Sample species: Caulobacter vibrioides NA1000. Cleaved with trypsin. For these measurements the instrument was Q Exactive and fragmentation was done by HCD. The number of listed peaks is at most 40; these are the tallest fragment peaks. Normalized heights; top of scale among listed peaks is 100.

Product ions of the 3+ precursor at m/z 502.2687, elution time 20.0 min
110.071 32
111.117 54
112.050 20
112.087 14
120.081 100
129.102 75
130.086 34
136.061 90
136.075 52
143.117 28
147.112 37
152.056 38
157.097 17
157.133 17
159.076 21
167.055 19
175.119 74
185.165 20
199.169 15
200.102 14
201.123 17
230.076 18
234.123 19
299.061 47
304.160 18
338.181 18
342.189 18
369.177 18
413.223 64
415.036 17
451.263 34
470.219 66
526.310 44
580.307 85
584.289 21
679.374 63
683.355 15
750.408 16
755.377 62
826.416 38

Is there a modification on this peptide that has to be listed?
No, none to report.

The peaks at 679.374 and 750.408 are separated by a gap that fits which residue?
They sit 71.034 apart, and that matches alanine (A) (residue mass 71.037).

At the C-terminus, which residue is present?
Arginine (R).

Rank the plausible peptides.
RGQALNDAVEIYR 0.99

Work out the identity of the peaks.
580.307 -> y4 | 175.119 -> y1 | 413.223 -> b4 | 679.374 -> y5 | 755.377 -> b7 | 136.075 -> Y immonium | 526.310 -> b5 | 826.416 -> b8 | 451.263 -> y3 | 338.181 -> y2 | 342.189 -> b3 | 750.408 -> y6 | 112.087 -> R-NH3 immonium

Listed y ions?
y1, y2, y3, y4, y5 and y6.

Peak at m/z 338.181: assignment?
At m/z 338.181 the ion is y2, which denotes the last 2 residues (YR), charge 1+.

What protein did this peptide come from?
Prolyl endopeptidase family (CCNA_03801, A0A0H3CCK4), residues 268 to 280.